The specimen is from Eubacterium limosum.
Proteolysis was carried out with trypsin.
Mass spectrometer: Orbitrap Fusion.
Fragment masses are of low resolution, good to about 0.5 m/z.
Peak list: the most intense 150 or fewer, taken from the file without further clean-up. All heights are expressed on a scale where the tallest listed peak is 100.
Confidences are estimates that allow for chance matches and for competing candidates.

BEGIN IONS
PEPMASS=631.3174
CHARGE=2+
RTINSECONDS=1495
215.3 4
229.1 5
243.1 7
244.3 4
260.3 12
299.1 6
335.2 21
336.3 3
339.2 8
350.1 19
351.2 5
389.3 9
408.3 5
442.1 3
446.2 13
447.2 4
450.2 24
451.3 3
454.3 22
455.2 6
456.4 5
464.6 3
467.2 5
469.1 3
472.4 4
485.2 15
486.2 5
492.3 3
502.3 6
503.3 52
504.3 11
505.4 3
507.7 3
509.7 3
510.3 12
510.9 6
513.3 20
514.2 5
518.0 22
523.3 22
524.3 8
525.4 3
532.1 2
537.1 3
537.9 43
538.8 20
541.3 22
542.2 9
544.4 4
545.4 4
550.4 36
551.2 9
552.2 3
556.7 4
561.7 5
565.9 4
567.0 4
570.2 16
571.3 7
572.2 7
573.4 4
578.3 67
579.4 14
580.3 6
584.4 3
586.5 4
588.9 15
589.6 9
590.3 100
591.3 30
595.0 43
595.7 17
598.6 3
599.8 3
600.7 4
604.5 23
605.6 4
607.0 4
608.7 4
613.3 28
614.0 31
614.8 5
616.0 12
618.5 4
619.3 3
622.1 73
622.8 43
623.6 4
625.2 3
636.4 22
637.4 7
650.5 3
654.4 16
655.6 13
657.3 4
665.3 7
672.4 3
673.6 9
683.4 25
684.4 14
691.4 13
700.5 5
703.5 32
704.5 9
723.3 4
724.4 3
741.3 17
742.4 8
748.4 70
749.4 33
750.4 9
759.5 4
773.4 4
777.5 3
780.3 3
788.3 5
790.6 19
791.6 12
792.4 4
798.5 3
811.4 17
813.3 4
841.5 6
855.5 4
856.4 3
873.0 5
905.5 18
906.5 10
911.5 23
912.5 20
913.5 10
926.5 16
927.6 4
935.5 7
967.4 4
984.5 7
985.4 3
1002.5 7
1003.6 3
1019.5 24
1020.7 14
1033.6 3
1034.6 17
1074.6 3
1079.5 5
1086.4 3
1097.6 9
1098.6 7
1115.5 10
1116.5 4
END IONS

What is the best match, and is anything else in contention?
ELNDSLSGGEIK 0.99

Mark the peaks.
a2 215.3
y2 260.3
b3-H2O 339.2
y3 389.3
y4 446.2
y4 M+1 447.2
b4-H2O 454.3
y5-H2O 485.2
y5-H2O M+1 486.2
y5 503.3
y5 M+1 504.3
y10 2+ 510.3
b5-H2O 541.3
y6 590.3
y6 M+1 591.3
precursor-H2O 2+ 622.1
b6-H2O 654.4
b6 672.4
y7 703.5
y7 M+1 704.5
b7-H2O 741.3
b7 759.5
y8 790.6
b8-H2O 798.5
y9 905.5
y9 M+1 906.5
b10-H2O 984.5
y10 1019.5
y10 M+1 1020.7
b11-H2O 1097.6
b11 1115.5
b11 M+1 1116.5

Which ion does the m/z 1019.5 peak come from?
Peak at m/z 1019.5, assigned y10: the last 10 residues (NDSLSGGEIK), charge 1+.

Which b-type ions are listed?
b6, b7 and b11.